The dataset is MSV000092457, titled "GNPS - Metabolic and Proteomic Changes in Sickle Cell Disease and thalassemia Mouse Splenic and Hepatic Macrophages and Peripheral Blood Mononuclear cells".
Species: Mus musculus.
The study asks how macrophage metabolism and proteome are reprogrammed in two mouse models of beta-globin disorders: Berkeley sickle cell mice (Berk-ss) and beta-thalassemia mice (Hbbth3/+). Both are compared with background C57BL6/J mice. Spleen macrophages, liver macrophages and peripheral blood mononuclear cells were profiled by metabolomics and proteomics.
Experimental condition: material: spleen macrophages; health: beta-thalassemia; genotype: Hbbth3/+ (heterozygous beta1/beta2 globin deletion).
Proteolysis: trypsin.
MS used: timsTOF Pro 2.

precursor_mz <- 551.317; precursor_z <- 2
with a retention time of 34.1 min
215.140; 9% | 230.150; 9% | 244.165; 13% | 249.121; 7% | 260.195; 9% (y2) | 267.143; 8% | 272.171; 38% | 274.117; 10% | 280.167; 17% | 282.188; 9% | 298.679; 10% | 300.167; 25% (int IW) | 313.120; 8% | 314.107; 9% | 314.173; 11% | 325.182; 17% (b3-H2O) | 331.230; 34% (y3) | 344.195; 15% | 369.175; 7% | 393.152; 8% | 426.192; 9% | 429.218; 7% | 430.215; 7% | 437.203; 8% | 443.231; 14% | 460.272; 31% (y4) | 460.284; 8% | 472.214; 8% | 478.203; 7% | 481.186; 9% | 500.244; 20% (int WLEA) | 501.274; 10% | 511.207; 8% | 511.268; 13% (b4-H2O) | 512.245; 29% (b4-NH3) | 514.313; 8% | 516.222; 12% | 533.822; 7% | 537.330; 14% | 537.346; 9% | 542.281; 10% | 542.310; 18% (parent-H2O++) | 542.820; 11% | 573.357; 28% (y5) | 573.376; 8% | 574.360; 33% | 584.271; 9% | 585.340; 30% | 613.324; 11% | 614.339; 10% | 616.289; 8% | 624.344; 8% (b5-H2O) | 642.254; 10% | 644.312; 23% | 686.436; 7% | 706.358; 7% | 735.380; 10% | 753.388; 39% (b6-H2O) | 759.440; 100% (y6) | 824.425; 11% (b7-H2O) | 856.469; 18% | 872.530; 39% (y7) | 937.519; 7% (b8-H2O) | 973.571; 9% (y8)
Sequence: QTIWLEALK, 99%
Formula: C52H84N12O14
Calculated mass: 1100.6230 Da
Backbone bonds with an ion: 7 of 8
Organism: Mus musculus
Order not shown by the fragments: L8-K9